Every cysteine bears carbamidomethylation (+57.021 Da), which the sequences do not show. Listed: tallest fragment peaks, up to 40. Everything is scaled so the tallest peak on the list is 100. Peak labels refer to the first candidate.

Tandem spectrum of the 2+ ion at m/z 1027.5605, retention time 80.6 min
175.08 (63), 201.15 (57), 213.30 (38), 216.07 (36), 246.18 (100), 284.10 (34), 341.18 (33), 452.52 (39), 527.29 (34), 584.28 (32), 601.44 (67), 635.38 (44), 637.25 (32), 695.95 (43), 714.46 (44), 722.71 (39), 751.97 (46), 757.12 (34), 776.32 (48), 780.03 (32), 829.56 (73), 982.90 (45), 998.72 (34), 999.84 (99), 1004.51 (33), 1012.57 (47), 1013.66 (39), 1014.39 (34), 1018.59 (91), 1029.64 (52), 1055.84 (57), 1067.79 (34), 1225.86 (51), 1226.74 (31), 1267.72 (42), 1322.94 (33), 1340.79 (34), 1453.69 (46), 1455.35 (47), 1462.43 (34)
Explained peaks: 246.18 [y2], 999.84 [b9], 1018.59 [precursor-H2O 2+], 829.56 [b7], 601.44 [y5], 175.08 [y1], 1055.84 [y9], 1225.86 [y11], 714.46 [y6 or b6], 1340.79 [y12], 1226.74 [y11 isotope]
Peptide matches:
* LAYPIRDGIPIMLPEEAR (strong, 90%)
Modified residues: none | Chemical formula: C93H152N24O26S | Calculated mass: 2053.1030 Da | Precursor error: +1.7 ppm | Intensity explained: 38% | Bonds covered: 6 of 17 | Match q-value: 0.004 | Protein match: UPF0434 protein BK022_18680 (BK022_18680, A0A1S1P316) | Organism: Methylorubrum extorquens | Order taken from the database: L1-R6, G8-I9, P10-L13, P14-E16

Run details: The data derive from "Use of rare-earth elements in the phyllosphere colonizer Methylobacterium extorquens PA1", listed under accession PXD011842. This one is from Methylorubrum extorquens PA1. Sample details: strain: PA1; material: bacterial cells. Protease used: trypsin. Acquired on Orbitrap Fusion with HCD. Expect fragment mass errors of up to 0.5 m/z.